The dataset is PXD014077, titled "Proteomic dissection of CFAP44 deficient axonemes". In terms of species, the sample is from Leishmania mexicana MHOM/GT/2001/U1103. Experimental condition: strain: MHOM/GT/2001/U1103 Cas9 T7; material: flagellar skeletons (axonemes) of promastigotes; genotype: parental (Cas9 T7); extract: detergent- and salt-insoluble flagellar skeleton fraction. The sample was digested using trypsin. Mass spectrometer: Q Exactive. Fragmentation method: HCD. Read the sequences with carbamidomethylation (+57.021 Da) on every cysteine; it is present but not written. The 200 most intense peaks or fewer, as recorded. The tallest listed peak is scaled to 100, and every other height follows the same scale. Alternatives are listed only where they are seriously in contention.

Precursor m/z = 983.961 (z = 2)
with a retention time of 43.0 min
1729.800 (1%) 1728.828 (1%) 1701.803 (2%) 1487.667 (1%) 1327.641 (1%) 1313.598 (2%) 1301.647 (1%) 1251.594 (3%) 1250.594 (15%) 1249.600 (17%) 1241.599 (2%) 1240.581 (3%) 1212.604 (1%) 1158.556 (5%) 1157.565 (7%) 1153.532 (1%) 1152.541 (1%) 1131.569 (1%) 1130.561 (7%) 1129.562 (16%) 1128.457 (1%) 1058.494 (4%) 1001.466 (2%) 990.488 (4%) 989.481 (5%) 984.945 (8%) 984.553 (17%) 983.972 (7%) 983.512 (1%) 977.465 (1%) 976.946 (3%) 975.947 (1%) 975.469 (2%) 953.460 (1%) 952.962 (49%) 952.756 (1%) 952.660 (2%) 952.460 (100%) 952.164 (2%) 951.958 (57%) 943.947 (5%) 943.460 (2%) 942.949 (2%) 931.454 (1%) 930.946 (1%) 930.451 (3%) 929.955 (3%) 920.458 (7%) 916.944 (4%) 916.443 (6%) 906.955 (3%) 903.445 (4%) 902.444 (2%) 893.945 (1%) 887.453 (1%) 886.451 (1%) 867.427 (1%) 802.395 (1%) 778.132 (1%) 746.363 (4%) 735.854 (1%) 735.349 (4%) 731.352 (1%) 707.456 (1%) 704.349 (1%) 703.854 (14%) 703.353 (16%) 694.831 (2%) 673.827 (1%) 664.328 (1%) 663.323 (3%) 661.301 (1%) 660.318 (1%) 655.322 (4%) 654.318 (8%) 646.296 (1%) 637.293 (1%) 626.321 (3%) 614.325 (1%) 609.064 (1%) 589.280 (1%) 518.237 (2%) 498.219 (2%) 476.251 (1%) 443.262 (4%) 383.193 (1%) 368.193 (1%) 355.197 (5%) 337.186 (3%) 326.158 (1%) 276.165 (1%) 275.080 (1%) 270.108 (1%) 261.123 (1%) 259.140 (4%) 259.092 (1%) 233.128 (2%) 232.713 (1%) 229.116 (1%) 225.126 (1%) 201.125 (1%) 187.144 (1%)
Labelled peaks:
952.460: precursor-CH4SO++ M+1
951.958: precursor-CH4SO++
952.962: precursor-CH4SO++ M+2
1249.600: y11-CH4SO
703.353: y12-CH4SO++
1129.562: a11
1250.594: y11-CH4SO M+1
703.854: y12-CH4SO++ M+1
654.318: b6
1130.561: a11 M+1
1157.565: b11
989.481: y9-CH4SO
355.197: a4
259.140: y2-NH3
655.322: b6 M+1
735.349: y12++
746.363: y6-CH4SO
990.488: y9-CH4SO M+1
1058.494: b10
626.321: a6
663.323: y5
1251.594: y11-CH4SO M+2
1313.598: y11
518.237: y9-H2O++
902.444: y8-CH4SO
1001.466: b9
498.219: b5
735.854: y12++ M+1
953.460: precursor-CH4SO++ M+3
637.293: b6-NH3
1131.569: a11 M+2
704.349: y12-CH4SO++ M+2
276.165: y2
1152.541: y10-CH4SO
646.296: y5-NH3
383.193: b4
664.328: y5 M+1
270.108: b3
Likeliest peptide: [Gln->pyro-Glu]-QGTLDRPYSGVM[Oxidation]NCLTR (0.90)
PTMs: cyclisation to pyroglutamate on the N-terminus and oxidation on M12 | Calculated monoisotopic mass: 1965.9037 Da | Explained intensity: 72% | Backbone bonds with an ion: 9 of 16 | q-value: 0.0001 | Observed mass: 1965.907 Da